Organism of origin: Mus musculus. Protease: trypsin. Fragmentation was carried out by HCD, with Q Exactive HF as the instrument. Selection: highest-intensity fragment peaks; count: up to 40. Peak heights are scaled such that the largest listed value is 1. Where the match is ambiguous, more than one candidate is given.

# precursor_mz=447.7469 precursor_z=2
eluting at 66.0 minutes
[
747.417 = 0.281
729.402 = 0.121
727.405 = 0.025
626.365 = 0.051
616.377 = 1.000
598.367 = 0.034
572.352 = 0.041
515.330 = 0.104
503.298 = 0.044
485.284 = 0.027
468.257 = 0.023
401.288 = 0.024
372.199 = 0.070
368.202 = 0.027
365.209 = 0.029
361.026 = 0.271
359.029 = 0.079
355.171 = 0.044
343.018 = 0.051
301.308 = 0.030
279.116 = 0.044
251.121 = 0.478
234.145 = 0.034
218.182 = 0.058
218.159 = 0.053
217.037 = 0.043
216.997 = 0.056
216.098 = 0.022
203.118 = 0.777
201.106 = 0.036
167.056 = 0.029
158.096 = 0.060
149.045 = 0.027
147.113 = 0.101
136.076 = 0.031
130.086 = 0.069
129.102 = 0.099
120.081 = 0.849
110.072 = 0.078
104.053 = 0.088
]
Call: FMTNRLL (0.95)
Modifications: none
Formula: C40H67N11O10S
Share of listed intensity explained: 59%
Backbone bonds with an ion: 4 of 6
Cleavage: one end was not made by the enzyme
Peak assignments: y3 +RLL 401.288, y4 +N 515.330, y5 +T 616.377, y6 +M 747.417, b2 +FM 279.116, y5-H2O 598.367, y6-H2O 729.402, y6-H2O^2+ 365.209, a2 251.121, internal TN 216.098, internal TNR 372.199, internal TNRL 485.284, M immonium 104.053, F immonium 120.081